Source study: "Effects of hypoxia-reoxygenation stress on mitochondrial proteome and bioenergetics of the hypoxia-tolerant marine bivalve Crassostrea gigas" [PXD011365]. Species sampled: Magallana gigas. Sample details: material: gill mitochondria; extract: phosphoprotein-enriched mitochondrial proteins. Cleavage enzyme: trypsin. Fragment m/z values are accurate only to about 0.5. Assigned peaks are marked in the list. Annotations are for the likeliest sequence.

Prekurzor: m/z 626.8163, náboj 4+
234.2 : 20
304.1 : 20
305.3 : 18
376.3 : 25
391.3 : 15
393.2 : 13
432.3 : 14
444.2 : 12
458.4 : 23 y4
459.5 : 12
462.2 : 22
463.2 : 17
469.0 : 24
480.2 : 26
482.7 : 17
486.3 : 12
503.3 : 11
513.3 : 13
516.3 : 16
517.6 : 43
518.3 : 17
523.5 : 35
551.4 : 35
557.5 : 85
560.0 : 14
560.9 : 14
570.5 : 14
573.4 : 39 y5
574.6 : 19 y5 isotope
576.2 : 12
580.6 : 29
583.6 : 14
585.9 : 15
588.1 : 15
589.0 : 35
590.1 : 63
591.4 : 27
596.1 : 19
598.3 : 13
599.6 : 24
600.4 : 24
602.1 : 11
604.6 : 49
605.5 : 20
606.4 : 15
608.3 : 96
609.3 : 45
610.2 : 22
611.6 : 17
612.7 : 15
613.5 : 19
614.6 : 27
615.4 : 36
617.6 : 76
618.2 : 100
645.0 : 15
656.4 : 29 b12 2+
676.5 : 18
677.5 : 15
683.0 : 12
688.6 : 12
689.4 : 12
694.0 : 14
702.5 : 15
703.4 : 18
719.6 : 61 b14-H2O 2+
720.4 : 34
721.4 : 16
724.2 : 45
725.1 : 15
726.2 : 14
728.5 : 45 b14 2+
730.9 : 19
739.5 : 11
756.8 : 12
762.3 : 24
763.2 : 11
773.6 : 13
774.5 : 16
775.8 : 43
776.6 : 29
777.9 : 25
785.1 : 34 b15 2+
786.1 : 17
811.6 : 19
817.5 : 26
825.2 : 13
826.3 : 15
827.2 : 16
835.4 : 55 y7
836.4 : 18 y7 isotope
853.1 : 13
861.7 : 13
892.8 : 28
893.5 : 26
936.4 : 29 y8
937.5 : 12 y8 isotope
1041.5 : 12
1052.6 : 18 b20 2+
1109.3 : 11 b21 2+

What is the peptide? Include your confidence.
* APQTSHQDVAYIGSLTDFDGLLR (firm, 99%)

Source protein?
Thioredoxin domain-containing protein (A0A8W8KVI2), residues 213 to 235 (other genes whose proteins hold it: 2).